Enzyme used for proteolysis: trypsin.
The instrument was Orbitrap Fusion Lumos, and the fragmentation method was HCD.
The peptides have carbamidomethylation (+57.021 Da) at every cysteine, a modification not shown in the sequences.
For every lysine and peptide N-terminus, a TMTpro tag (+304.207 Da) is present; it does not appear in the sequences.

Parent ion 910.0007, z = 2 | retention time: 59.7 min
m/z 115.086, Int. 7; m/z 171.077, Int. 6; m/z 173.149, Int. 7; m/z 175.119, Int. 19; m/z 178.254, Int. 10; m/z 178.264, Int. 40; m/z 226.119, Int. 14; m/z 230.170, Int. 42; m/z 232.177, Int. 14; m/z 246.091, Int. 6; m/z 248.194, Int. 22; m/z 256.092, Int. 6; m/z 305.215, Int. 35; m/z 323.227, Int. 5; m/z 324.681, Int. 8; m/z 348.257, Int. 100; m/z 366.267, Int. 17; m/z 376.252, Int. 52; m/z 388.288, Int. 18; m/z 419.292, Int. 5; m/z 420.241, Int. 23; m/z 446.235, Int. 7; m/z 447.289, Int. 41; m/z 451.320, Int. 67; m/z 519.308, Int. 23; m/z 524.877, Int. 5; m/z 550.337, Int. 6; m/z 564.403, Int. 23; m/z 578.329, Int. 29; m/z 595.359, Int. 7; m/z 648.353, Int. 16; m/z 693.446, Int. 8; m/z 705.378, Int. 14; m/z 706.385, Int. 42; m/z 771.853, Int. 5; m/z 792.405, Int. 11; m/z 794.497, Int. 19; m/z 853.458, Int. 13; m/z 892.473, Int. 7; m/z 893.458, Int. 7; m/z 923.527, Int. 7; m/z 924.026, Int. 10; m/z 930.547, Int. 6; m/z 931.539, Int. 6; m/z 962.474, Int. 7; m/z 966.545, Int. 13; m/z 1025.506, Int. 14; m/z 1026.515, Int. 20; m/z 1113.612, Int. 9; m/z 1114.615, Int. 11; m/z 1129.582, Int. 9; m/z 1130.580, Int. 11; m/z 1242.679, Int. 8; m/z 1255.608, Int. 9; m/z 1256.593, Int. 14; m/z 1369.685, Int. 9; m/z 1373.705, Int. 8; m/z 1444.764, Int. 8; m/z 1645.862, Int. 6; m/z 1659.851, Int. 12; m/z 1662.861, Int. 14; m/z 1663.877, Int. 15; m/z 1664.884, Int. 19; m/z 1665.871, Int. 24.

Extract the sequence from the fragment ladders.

A precursor at m/z 910.0007 with charge 2+ means a neutral mass of 1817.987 Da.

y ions read from the C-terminal end; the starting point is water plus a proton (19.018):
y1 451.320: +432.302 = K(+304.21)
y2 564.403: +113.083 = L/I
y3 693.446: +129.043 = E
y4 794.497: +101.051 = T
y6 966.545: +172.048 = a mass that would fit D + G
y7 1113.612: +147.067 = F
MH+ - last y ion: 705.38 = a gap, not read here

b series (read from the N-terminus; start 1.007, a proton):
b1 376.252: +375.245 = A with the terminal +304.21
b2 447.289: +71.037 = A
b3 578.329: +131.040 = M
b4 706.385: +128.056 = Q
b5 853.458: +147.073 = F
b7 1025.506: +172.048 = a mass that would fit D + G
b9 1255.608: +230.102 = a mass that would fit E + T, or M + V
Whole peptide (MH+, less water) minus the last b ion: 545.38 = a mass that would fit K(+304.21) + L/I

Partial sequence: AAMQF[172.048 Da]TELK. Any L could be I.

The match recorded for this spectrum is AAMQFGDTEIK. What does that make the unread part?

The gap of 172.048 is GD, calculated 172.048.
Total: 1817.984 Da calculated, 1817.987 Da from the precursor.

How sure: firm
Marked peaks: {"305.215": "cleaved tag", "348.257": "a1+", "376.252": "b1+", "419.292": "a2+", "447.289": "b2+", "451.320": "y1+", "550.337": "a3+", "564.403": "y2+", "578.329": "b3+", "693.446": "y3+", "706.385": "b4+", "794.497": "y4+", "853.458": "b5+", "892.473": "b6-H2O+", "893.458": "b6-NH3+", "966.545": "y6+", "1025.506": "b7+", "1113.612": "y7+", "1114.615": "y7+ isotope", "1255.608": "b9+"}